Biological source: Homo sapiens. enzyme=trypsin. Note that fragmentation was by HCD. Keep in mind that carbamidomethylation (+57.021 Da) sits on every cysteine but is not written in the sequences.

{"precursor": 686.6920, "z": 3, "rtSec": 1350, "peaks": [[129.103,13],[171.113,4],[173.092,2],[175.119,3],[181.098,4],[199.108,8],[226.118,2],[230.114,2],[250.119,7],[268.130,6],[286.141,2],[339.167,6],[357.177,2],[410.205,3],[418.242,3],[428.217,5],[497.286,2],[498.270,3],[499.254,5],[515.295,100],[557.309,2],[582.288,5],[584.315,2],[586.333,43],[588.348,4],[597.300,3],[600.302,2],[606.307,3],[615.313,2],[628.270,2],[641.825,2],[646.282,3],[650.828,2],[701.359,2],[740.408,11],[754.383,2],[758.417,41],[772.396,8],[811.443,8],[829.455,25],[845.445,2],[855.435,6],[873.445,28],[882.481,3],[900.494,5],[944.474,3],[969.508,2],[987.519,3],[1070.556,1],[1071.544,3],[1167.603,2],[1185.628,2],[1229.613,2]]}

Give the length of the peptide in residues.
Length: 24 residues.

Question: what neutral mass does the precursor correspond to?
2057.054 Da [(m/z − 1.00728) × 3].

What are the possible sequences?
  KVAGGGSSGATPTSAAATAPSGVR (prob. 99%)

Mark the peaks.
m/z 171.113: int(VA)
m/z 173.092: int(AT)
m/z 175.119: y1
m/z 181.098: int(TP-H2O)
m/z 199.108: int(TP)
m/z 230.114: int(GAT)
m/z 268.130: int(PTS-H2O)
m/z 286.141: int(PTS)
m/z 357.177: int(PTSA)
m/z 418.242: y4
m/z 428.217: b11-H2O++
m/z 497.286: y5-H2O
m/z 498.270: y5-NH3
m/z 499.254: int(PTSAAA)
m/z 515.295: y5
m/z 557.309: b7
m/z 584.315: y13-H2O++
m/z 586.333: y6
m/z 606.307: b15-H2O++
m/z 615.313: b15++
m/z 641.825: b16-H2O++
m/z 650.828: b16++
m/z 701.359: b9
m/z 740.408: y8-H2O
m/z 754.383: b10-H2O
m/z 758.417: y8
m/z 772.396: b10
m/z 811.443: y9-H2O
m/z 829.455: y9
m/z 845.445: a11
m/z 855.435: b11-H2O
m/z 873.445: b11
m/z 882.481: y10-H2O
m/z 900.494: y10
m/z 969.508: y11-H2O
m/z 987.519: y11
m/z 1070.556: y12-H2O
m/z 1071.544: b13
m/z 1167.603: y13-H2O
m/z 1185.628: y13
m/z 1229.613: b15

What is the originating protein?
Tubulinyl-Tyr carboxypeptidase 1 (VASH1, Q7L8A9), residues 6 to 29.

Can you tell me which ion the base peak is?
Peak m/z 515.295 -> y5: the last 5 residues (PSGVR), charge 1+.

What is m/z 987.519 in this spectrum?
The ion at m/z 987.519 is y11, corresponding to the last 11 residues (SAAATAPSGVR), charge 1+.

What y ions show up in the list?
y1, y4, y5, y6, y8, y9, y10, y11 and y13.